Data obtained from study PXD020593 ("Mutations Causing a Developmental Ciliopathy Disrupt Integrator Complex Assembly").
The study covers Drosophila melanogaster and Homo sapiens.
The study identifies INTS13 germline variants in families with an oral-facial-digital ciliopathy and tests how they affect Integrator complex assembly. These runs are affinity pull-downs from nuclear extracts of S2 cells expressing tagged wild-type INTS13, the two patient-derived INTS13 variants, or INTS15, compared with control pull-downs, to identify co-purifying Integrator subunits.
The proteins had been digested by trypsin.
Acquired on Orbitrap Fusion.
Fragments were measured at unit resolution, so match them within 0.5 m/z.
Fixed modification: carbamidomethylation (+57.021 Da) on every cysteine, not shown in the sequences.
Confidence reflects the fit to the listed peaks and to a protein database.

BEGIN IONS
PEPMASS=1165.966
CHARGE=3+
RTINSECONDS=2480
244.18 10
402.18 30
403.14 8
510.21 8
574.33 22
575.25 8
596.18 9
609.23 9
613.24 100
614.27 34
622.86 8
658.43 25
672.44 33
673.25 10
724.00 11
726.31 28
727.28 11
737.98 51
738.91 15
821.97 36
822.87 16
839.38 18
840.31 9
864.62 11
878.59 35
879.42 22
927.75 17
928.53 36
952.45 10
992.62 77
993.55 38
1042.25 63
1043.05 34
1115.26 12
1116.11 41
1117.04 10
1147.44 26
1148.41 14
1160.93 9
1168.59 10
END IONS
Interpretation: [Gln->pyro-Glu]-QICSSVRPVHPVMPALVEVFVNTLIIPNPTGK
Probability: 99%
Modified residues: cyclisation to pyroglutamate on the N-terminus
Calculated mass: 3494.8782 Da
Share of listed intensity explained: 66%
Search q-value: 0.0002
From protein: Integrator complex subunit 2 (IntS2, Q9VX31)
Position in protein: 529-560
Species: Drosophila melanogaster
Observed mass: 3494.876 Da
Stretches of unproven order: Q1-H10, P14-A15, V17-E18, F20-T23, P27-N28, P29-K32
Peak assignments:
- 402.18: y4
- 613.24: y6
- 726.31: y7
- 839.38: y8
- 952.45: y9
- 1147.44: b10
- 574.33: b10^2
- 622.86: b11^2
- 672.44: b12^2
- 737.98: b13^2
- 821.97: b15^2
- 878.59: b16^2
- 992.62: b18^2
- 1042.25: b19^2
- 596.18: y6-NH3
- 927.75: y17^2 or b17^2
- 403.14: y4 M+1
- 614.27: y6 M+1
- 727.28: y7 M+1
- 840.31: y8 M+1
- 1148.41: b10 M+1